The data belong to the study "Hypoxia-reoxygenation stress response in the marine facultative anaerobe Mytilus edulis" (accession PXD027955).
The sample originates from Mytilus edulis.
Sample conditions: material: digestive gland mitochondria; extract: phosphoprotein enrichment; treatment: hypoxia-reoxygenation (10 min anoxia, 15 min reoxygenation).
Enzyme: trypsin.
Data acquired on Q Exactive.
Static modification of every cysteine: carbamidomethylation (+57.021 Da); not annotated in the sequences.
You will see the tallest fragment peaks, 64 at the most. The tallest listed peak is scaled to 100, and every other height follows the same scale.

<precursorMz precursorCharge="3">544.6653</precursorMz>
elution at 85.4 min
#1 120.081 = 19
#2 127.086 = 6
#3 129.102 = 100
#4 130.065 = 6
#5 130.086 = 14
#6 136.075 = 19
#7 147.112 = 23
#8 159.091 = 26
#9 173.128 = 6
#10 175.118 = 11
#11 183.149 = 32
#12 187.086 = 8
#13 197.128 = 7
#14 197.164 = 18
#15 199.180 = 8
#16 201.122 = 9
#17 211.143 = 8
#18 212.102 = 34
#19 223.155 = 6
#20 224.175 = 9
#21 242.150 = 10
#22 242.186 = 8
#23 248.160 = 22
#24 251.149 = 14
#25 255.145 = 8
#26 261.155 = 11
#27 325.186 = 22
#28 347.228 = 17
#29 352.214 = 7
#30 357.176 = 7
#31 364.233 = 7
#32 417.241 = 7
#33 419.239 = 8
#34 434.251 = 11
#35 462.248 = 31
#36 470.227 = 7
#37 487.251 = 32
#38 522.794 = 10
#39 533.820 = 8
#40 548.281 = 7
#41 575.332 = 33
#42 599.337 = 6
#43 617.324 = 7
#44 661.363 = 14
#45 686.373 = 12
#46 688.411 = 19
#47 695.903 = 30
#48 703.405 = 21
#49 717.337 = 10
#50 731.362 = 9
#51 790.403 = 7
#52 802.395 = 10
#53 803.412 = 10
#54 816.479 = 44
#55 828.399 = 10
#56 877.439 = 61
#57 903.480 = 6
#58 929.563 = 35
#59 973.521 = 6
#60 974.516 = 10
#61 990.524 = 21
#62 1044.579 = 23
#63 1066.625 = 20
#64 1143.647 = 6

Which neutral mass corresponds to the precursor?
First m/z − 1.00728, then × 3: 1630.974 Da.

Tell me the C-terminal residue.
Residue: lysine (K).

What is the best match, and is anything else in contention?
  KLPNLHLIQLDVTK [0.99]

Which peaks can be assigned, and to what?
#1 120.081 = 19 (unknown)
#2 127.086 = 6 (unknown)
#3 129.102 = 100 (y1-H2O)
#4 130.065 = 6 (unknown)
#5 130.086 = 14 (y1-NH3)
#6 136.075 = 19 (unknown)
#7 147.112 = 23 (y1)
#8 159.091 = 26 (unknown)
#9 173.128 = 6 (unknown)
#10 175.118 = 11 (unknown)
#11 183.149 = 32 (unknown)
#12 187.086 = 8 (unknown)
#13 197.128 = 7 (unknown)
#14 197.164 = 18 (unknown)
#15 199.180 = 8 (unknown)
#16 201.122 = 9 (unknown)
#17 211.143 = 8 (unknown)
#18 212.102 = 34 (unknown)
#19 223.155 = 6 (unknown)
#20 224.175 = 9 (b2-H2O)
#21 242.150 = 10 (unknown)
#22 242.186 = 8 (b2)
#23 248.160 = 22 (y2)
#24 251.149 = 14 (unknown)
#25 255.145 = 8 (unknown)
#26 261.155 = 11 (unknown)
#27 325.186 = 22 (internal LPN)
#28 347.228 = 17 (y3)
#29 352.214 = 7 (b6 2+)
#30 357.176 = 7 (internal QLD)
#31 364.233 = 7 (internal LHL)
#32 417.241 = 7 (unknown)
#33 419.239 = 8 (unknown)
#34 434.251 = 11 (unknown)
#35 462.248 = 31 (y4)
#36 470.227 = 7 (unknown)
#37 487.251 = 32 (unknown)
#38 522.794 = 10 (unknown)
#39 533.820 = 8 (y9 2+)
#40 548.281 = 7 (unknown)
#41 575.332 = 33 (y5)
#42 599.337 = 6 (unknown)
#43 617.324 = 7 (unknown)
#44 661.363 = 14 (unknown)
#45 686.373 = 12 (y6-NH3)
#46 688.411 = 19 (internal PNLHLI)
#47 695.903 = 30 (y12 2+)
#48 703.405 = 21 (unknown)
#49 717.337 = 10 (unknown)
#50 731.362 = 9 (unknown)
#51 790.403 = 7 (unknown)
#52 802.395 = 10 (unknown)
#53 803.412 = 10 (unknown)
#54 816.479 = 44 (y7)
#55 828.399 = 10 (unknown)
#56 877.439 = 61 (unknown)
#57 903.480 = 6 (unknown)
#58 929.563 = 35 (y8)
#59 973.521 = 6 (unknown)
#60 974.516 = 10 (unknown)
#61 990.524 = 21 (unknown)
#62 1044.579 = 23 (unknown)
#63 1066.625 = 20 (y9)
#64 1143.647 = 6 (unknown)

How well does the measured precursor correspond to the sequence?
That is an error of -1.8 ppm, since the calculated m/z is 544.6663.

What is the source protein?
E1.1.1.30 (MEDL_68678, A0A8S3VJH1), residues 104 to 117.